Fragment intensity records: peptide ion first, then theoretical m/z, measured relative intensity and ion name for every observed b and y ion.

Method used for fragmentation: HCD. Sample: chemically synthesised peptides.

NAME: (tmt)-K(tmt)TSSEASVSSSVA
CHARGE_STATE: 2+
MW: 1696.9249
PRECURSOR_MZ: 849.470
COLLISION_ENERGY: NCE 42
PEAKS
Masse 189.123, Int. 60 (y(2)); Masse 531.813, Int. 639 (b(6)^2+); Masse 575.329, Int. 999 (b(7)^2+); Masse 587.428, Int. 90 (b(1)); Masse 624.864, Int. 170 (b(8)^2+);
Masse 668.380, Int. 140 (b(9)^2+); Masse 688.476, Int. 20 (b(2)); Masse 711.896, Int. 10 (b(10)^2+); Masse 775.508, Int. 20 (b(3)); Masse 862.540, Int. 20 (b(4));
Masse 991.582, Int. 90 (b(5)); Masse 1062.620, Int. 60 (b(6)); Masse 1149.652, Int. 90 (b(7)); Masse 1248.720, Int. 10 (b(8))
END

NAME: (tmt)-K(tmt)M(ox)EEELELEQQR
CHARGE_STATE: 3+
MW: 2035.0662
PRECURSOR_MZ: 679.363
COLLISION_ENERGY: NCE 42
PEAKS
Masse 175.119, Int. 999 (y(1)); Masse 294.218, Int. 268 (b(1)^2+); Masse 303.178, Int. 209 (y(2)); Masse 367.735, Int. 30 (b(2)^2+); Masse 431.236, Int. 611 (y(3));
Masse 496.778, Int. 75 (b(4)^2+); Masse 560.279, Int. 209 (y(4)); Masse 561.299, Int. 313 (b(5)^2+); Masse 587.428, Int. 75 (b(1)); Masse 617.841, Int. 134 (b(6)^2+);
Masse 682.363, Int. 268 (b(7)^2+); Masse 738.905, Int. 45 (b(8)^2+); Masse 802.405, Int. 283 (y(6)); Masse 803.426, Int. 104 (b(9)^2+); Masse 915.489, Int. 253 (y(7));
Masse 1044.532, Int. 179 (y(8)); Masse 1173.575, Int. 119 (y(9)); Masse 1302.617, Int. 60 (y(10))
END

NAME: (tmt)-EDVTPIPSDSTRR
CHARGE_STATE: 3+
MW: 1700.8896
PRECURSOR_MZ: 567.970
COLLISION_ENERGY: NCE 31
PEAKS
Masse 175.119, Int. 190 (y(1)); Masse 260.154, Int. 689 (y(4)^2+); Masse 317.667, Int. 20 (y(5)^2+); Masse 359.213, Int. 20 (b(1)); Masse 409.709, Int. 999 (y(7)^2+);
Masse 474.240, Int. 250 (b(2)); Masse 514.778, Int. 180 (y(9)^2+); Masse 519.300, Int. 60 (y(4)); Masse 565.302, Int. 30 (y(10)^2+); Masse 573.308, Int. 210 (b(3));
Masse 614.836, Int. 190 (y(11)^2+); Masse 634.327, Int. 30 (y(5)); Masse 672.349, Int. 60 (y(12)^2+); Masse 674.356, Int. 829 (b(4)); Masse 721.359, Int. 80 (y(6));
Masse 764.396, Int. 210 (b(12)^2+); Masse 771.409, Int. 20 (b(5)); Masse 818.411, Int. 529 (y(7)); Masse 884.493, Int. 330 (b(6)); Masse 1183.604, Int. 90 (b(9))
END

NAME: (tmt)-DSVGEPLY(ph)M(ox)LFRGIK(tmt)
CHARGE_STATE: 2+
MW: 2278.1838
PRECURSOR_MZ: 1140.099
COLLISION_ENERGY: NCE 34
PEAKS
Masse 345.197, Int. 629 (b(1)); Masse 376.276, Int. 390 (y(1)); Masse 432.229, Int. 260 (b(2)); Masse 489.360, Int. 40 (y(2)); Masse 531.298, Int. 410 (b(3));
Masse 546.381, Int. 220 (y(3)); Masse 588.319, Int. 170 (b(4)); Masse 702.482, Int. 100 (y(4)); Masse 717.362, Int. 999 (b(5)); Masse 781.922, Int. 140 (y(10)^2+);
Masse 814.414, Int. 40 (b(6)); Masse 846.443, Int. 30 (y(11)^2+); Masse 849.551, Int. 80 (y(5)); Masse 867.412, Int. 50 (b(12)^2+); Masse 874.954, Int. 100 (y(12)^2+);
Masse 924.488, Int. 30 (y(13)^2+); Masse 927.498, Int. 80 (b(7)); Masse 952.465, Int. 80 (b(14)^2+); Masse 962.635, Int. 40 (y(6)); Masse 968.004, Int. 490 (y(14)^2+);
Masse 1109.670, Int. 30 (y(7)); Masse 1170.528, Int. 40 (b(8)); Masse 1562.837, Int. 80 (y(10)); Masse 1577.716, Int. 20 (b(11))
END

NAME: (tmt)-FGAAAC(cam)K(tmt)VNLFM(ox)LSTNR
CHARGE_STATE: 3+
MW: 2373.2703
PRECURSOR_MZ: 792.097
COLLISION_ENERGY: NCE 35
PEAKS
Masse 175.119, Int. 638 (y(1)); Masse 289.162, Int. 149 (y(2)); Masse 377.239, Int. 446 (b(1)); Masse 390.210, Int. 128 (y(3)); Masse 434.260, Int. 191 (b(2));
Masse 477.242, Int. 213 (y(4)); Masse 505.297, Int. 319 (b(3)); Masse 576.334, Int. 340 (b(4)); Masse 582.834, Int. 701 (b(7)^2+); Masse 590.326, Int. 213 (y(5));
Masse 632.368, Int. 531 (b(8)^2+); Masse 647.371, Int. 234 (b(5)); Masse 689.389, Int. 999 (b(9)^2+); Masse 745.931, Int. 808 (b(10)^2+); Masse 784.445, Int. 42 (y(11)^2+);
Masse 807.402, Int. 106 (b(6)); Masse 819.466, Int. 595 (b(11)^2+); Masse 864.460, Int. 42 (y(12)^2+); Masse 884.429, Int. 85 (y(7)); Masse 892.983, Int. 191 (b(12)^2+);
Masse 899.979, Int. 42 (y(13)^2+); Masse 935.497, Int. 85 (y(14)^2+); Masse 949.525, Int. 85 (b(13)^2+); Masse 971.016, Int. 42 (y(15)^2+); Masse 993.041, Int. 42 (b(14)^2+);
Masse 999.527, Int. 149 (y(16)^2+); Masse 1043.565, Int. 64 (b(15)^2+); Masse 1100.587, Int. 106 (b(16)^2+); Masse 1111.556, Int. 234 (y(9)); Masse 1210.625, Int. 42 (y(10));
Masse 1263.728, Int. 21 (b(8)); Masse 1998.046, Int. 42 (y(16))
END

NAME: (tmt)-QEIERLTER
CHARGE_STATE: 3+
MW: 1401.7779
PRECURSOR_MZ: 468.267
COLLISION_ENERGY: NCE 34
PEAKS
Masse 175.119, Int. 837 (y(1)); Masse 304.162, Int. 81 (y(2)); Masse 337.701, Int. 297 (y(5)^2+); Masse 358.229, Int. 270 (b(1)); Masse 402.222, Int. 27 (y(6)^2+);
Masse 405.209, Int. 297 (y(3)); Masse 443.253, Int. 270 (b(5)^2+); Masse 458.764, Int. 486 (y(7)^2+); Masse 487.271, Int. 999 (b(2)); Masse 499.795, Int. 54 (b(6)^2+);
Masse 518.293, Int. 351 (y(4)); Masse 523.285, Int. 54 (y(8)^2+); Masse 550.319, Int. 135 (b(7)^2+); Masse 600.355, Int. 243 (b(3)); Masse 614.840, Int. 486 (b(8)^2+);
Masse 729.398, Int. 135 (b(4))
END

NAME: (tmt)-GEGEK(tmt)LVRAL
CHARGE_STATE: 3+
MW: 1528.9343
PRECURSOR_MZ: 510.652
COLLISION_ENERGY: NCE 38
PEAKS
Masse 132.102, Int. 125 (y(1)); Masse 203.139, Int. 100 (y(2)); Masse 287.192, Int. 50 (b(1)); Masse 359.240, Int. 75 (y(3)); Masse 416.234, Int. 175 (b(2));
Masse 458.309, Int. 75 (y(4)); Masse 464.829, Int. 200 (y(6)^2+); Masse 480.282, Int. 999 (b(5)^2+); Masse 536.824, Int. 874 (b(6)^2+); Masse 557.861, Int. 275 (y(8)^2+);
Masse 571.393, Int. 50 (y(5)); Masse 586.358, Int. 450 (b(7)^2+); Masse 602.298, Int. 125 (b(4)); Masse 622.382, Int. 100 (y(9)^2+)
END

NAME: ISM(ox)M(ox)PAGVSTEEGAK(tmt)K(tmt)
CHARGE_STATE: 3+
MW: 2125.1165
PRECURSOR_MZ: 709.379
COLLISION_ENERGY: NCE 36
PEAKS
Masse 201.123, Int. 20 (b(2)); Masse 348.159, Int. 80 (b(3)); Masse 376.276, Int. 70 (y(1)); Masse 402.789, Int. 10 (y(3)^2+); Masse 431.300, Int. 80 (y(4)^2+);
Masse 495.194, Int. 40 (b(4)); Masse 495.821, Int. 50 (y(5)^2+); Masse 560.342, Int. 40 (y(6)^2+); Masse 610.866, Int. 70 (y(7)^2+); Masse 654.382, Int. 330 (y(8)^2+);
Masse 703.916, Int. 70 (y(9)^2+); Masse 732.427, Int. 340 (y(10)^2+); Masse 767.946, Int. 160 (y(11)^2+); Masse 816.472, Int. 999 (y(12)^2+); Masse 861.592, Int. 50 (y(4));
Masse 889.990, Int. 40 (y(13)^2+); Masse 990.635, Int. 40 (y(5)); Masse 1119.677, Int. 30 (y(6)); Masse 1220.725, Int. 30 (y(7)); Masse 1307.757, Int. 70 (y(8));
Masse 1463.847, Int. 10 (y(10))
END

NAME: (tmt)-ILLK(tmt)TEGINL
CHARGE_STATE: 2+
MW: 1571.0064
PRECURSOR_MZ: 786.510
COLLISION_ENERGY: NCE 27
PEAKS
Masse 246.145, Int. 80 (y(2)); Masse 343.254, Int. 330 (b(1)); Masse 359.229, Int. 10 (y(3)); Masse 416.250, Int. 10 (y(4)); Masse 456.338, Int. 150 (b(2));
Masse 514.368, Int. 100 (b(5)^2+); Masse 545.293, Int. 20 (y(5)); Masse 569.422, Int. 110 (b(3)); Masse 578.889, Int. 549 (b(6)^2+); Masse 607.400, Int. 180 (b(7)^2+);
Masse 615.387, Int. 20 (y(9)^2+); Masse 646.341, Int. 40 (y(6)); Masse 663.942, Int. 999 (b(8)^2+); Masse 720.963, Int. 789 (b(9)^2+); Masse 926.680, Int. 40 (b(4));
Masse 1003.599, Int. 60 (y(7)); Masse 1027.728, Int. 20 (b(5)); Masse 1116.683, Int. 60 (y(8)); Masse 1156.771, Int. 20 (b(6)); Masse 1229.767, Int. 120 (y(9));
Masse 1326.876, Int. 20 (b(8))
END

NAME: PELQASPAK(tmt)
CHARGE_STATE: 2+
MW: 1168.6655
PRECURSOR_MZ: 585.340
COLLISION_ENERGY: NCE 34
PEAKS
Masse 227.103, Int. 789 (b(2)); Masse 340.187, Int. 350 (b(3)); Masse 376.276, Int. 270 (y(1)); Masse 447.313, Int. 80 (y(2)); Masse 468.245, Int. 170 (b(4));
Masse 539.282, Int. 100 (b(5)); Masse 544.366, Int. 999 (y(3)); Masse 626.314, Int. 70 (b(6)); Masse 631.398, Int. 549 (y(4)); Masse 702.435, Int. 410 (y(5));
Masse 830.493, Int. 110 (y(6)); Masse 943.577, Int. 40 (y(7))
END

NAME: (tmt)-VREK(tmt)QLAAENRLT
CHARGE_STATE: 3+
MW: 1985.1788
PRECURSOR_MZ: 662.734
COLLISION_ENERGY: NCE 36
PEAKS
Masse 120.066, Int. 46 (y(1)); Masse 233.150, Int. 23 (y(2)); Masse 329.239, Int. 46 (b(1)); Masse 389.251, Int. 23 (y(3)); Masse 485.340, Int. 23 (b(2));
Masse 486.324, Int. 70 (b(4)^2+); Masse 503.294, Int. 325 (y(4)); Masse 550.353, Int. 93 (b(5)^2+); Masse 606.895, Int. 93 (b(6)^2+); Masse 614.382, Int. 70 (b(3));
Masse 642.414, Int. 999 (b(7)^2+); Masse 677.932, Int. 93 (b(8)^2+); Masse 686.909, Int. 46 (y(10)^2+); Masse 703.373, Int. 46 (y(6)); Masse 742.453, Int. 256 (b(9)^2+);
Masse 751.430, Int. 46 (y(11)^2+); Masse 774.410, Int. 70 (y(7)); Masse 799.475, Int. 139 (b(10)^2+); Masse 887.495, Int. 23 (y(8))
END

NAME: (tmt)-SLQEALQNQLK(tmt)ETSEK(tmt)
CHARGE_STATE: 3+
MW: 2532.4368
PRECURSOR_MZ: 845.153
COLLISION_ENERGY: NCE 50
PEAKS
Masse 317.202, Int. 989 (b(1)); Masse 376.276, Int. 350 (y(1)); Masse 430.286, Int. 569 (b(2)); Masse 505.318, Int. 90 (y(2)); Masse 558.345, Int. 709 (b(3));
Masse 592.350, Int. 120 (y(3)); Masse 687.387, Int. 999 (b(4)); Masse 693.398, Int. 120 (y(4)); Masse 758.425, Int. 619 (b(5)); Masse 822.441, Int. 90 (y(5));
Masse 871.509, Int. 180 (b(6)); Masse 971.554, Int. 20 (b(13)^2+); Masse 999.567, Int. 80 (b(7)); Masse 1113.610, Int. 50 (b(8)); Masse 1179.698, Int. 10 (y(6));
Masse 1241.669, Int. 20 (b(9))
END

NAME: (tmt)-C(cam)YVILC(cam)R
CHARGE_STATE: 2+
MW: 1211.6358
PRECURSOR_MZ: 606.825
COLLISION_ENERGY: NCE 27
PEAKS
Masse 175.119, Int. 629 (y(1)); Masse 335.150, Int. 70 (y(2)); Masse 390.201, Int. 350 (b(1)); Masse 448.234, Int. 90 (y(3)); Masse 553.264, Int. 200 (b(2));
Masse 561.318, Int. 999 (y(4)); Masse 652.333, Int. 470 (b(3)); Masse 660.386, Int. 130 (y(5)); Masse 765.417, Int. 729 (b(4)); Masse 823.449, Int. 330 (y(6));
Masse 878.501, Int. 579 (b(5)); Masse 1038.531, Int. 240 (b(6))
END

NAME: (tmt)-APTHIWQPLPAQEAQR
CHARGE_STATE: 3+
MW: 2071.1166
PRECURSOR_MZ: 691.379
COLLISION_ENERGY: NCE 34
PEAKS
Masse 175.119, Int. 30 (y(1)); Masse 301.207, Int. 60 (b(1)); Masse 318.687, Int. 999 (b(4)^2+); Masse 374.215, Int. 40 (y(3)); Masse 375.229, Int. 509 (b(5)^2+);
Masse 400.206, Int. 150 (y(7)^2+); Masse 456.749, Int. 10 (y(8)^2+); Masse 468.269, Int. 210 (b(6)^2+); Masse 499.308, Int. 110 (b(3)); Masse 503.257, Int. 20 (y(4));
Masse 505.275, Int. 20 (y(9)^2+); Masse 532.298, Int. 470 (b(7)^2+); Masse 580.824, Int. 70 (b(8)^2+); Masse 631.316, Int. 20 (y(5)); Masse 636.367, Int. 230 (b(4));
Masse 637.366, Int. 80 (b(9)^2+); Masse 702.353, Int. 20 (y(6)); Masse 749.451, Int. 100 (b(5)); Masse 799.406, Int. 270 (y(7)); Masse 912.490, Int. 30 (y(8));
Masse 935.530, Int. 30 (b(6)); Masse 1009.543, Int. 380 (y(9)); Masse 1063.589, Int. 30 (b(7)); Masse 1137.601, Int. 40 (y(10)); Masse 1323.680, Int. 30 (y(11))
END